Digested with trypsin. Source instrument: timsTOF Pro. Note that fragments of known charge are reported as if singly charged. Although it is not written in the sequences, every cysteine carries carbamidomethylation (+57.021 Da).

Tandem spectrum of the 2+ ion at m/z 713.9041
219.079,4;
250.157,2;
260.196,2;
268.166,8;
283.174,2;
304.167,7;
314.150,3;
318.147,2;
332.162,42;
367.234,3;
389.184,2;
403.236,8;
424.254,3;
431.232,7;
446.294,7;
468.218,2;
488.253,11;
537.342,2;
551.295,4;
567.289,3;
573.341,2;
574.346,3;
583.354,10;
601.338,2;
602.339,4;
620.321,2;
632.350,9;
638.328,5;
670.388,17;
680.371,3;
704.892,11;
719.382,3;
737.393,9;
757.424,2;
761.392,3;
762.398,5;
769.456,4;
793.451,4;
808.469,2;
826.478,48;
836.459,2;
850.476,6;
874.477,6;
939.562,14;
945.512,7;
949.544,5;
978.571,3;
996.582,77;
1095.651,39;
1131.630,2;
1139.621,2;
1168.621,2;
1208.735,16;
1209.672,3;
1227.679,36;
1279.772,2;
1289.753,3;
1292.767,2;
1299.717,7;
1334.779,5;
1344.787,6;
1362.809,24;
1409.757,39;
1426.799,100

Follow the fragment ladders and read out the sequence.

The precursor ion (m/z 713.9041, charge 2+) has a neutral mass of 1425.794 Da.

y ladder, read from the C-terminal end, beginning with water plus a proton (19.018):
y2 260.196: +241.178 = a gap that may be K + L/I (this step gives no order)
y(n) 446.294: +186.098 = a gap that may be W, or S + V (this step gives no order)
y(n) 583.354: +137.060 = H
y(n) 670.388: +87.034 = S
y(n) 769.456: +99.068 = V
y(n) 826.478: +57.022 = G
y(n) 939.562: +113.084 = L/I
y(n) 996.582: +57.020 = G
y(n) 1095.651: +99.069 = V
y(n) 1208.735: +113.084 = L/I
y(n) 1279.772: +71.037 = A
Final y -> MH+: 147.03 = M(+15.99)

Here is the b series, read from the N-terminus and starting from a proton (1.007):
b2 219.079: +218.072 = a gap that may be A + M(+15.99), or M + S (this step gives no order)
b3 332.162: +113.083 = L/I
b4 431.232: +99.070 = V
b5 488.253: +57.021 = G
b6 601.338: +113.085 = L/I
b(n) 757.424: +156.086 = a gap that may be R, or G + V (this step gives no order)

Together the steps give M[Oxidation]ALVGLGVSH[186.098 Da][241.178 Da], with each open stretch written as its mass. Any L could be I.

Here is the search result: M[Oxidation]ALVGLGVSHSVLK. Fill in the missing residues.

Gap 186.098 -> SV (186.100)
Gap 241.178 -> LK (241.179)
Total: 1425.801 Da calculated, 1425.794 Da from the precursor.

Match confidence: very high, 99%
Marked peaks: y2 (260.196); y4 (446.294); y5 (583.354); y6 (670.388); y7 (769.456); y8 (826.478); y9 (939.562); y10 (996.582); y11 (1095.651); y12 (1208.735); y13 (1279.772); b2 (219.079); b3 (332.162); b4 (431.232); b5 (488.253); b6 (601.338); b8 (757.424); y8-H2O (808.469); y10-H2O (978.571); b3-CH4SO (268.166); b3-H2O (314.150); b4-CH4SO (367.234); b5-CH4SO (424.254); b6-CH4SO (537.342); a3 (304.167); a4 (403.236); a6 (573.341); precursor (1426.799)